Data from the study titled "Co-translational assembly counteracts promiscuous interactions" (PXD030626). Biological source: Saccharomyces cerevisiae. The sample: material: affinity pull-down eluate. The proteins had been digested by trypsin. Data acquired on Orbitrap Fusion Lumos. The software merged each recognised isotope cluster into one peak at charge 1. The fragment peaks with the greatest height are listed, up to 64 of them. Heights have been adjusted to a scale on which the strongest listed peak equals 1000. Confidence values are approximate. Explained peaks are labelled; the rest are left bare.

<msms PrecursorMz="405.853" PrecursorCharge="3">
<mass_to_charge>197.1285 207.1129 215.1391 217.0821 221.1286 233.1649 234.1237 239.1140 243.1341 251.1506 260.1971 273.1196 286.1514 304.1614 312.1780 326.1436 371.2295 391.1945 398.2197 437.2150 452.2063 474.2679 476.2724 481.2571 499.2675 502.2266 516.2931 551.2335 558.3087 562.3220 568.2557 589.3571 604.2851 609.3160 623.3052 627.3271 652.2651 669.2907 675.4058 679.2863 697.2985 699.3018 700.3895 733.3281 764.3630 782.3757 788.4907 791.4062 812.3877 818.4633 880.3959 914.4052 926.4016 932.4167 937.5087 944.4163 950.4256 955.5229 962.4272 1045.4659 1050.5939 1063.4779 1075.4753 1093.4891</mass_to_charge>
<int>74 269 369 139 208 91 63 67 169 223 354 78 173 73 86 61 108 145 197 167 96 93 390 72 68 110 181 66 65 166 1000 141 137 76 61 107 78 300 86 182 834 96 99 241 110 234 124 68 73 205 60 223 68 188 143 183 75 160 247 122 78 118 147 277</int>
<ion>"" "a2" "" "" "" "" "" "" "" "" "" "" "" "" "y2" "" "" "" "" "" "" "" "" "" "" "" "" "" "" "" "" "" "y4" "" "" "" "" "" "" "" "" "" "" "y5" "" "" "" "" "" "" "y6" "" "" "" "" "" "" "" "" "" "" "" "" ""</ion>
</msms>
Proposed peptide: SFTFEYEHR
Estimated probability: 90%
PTMs: none
Chemical formula: C56H74N14O17
Monoisotopic mass: 1214.5356 Da
Explained intensity: 7%
Bonds covered: 4 of 8
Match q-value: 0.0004
Protein: Periodic tryptophan protein 2 (PWP2, P25635)
Measured neutral mass: 1214.537 Da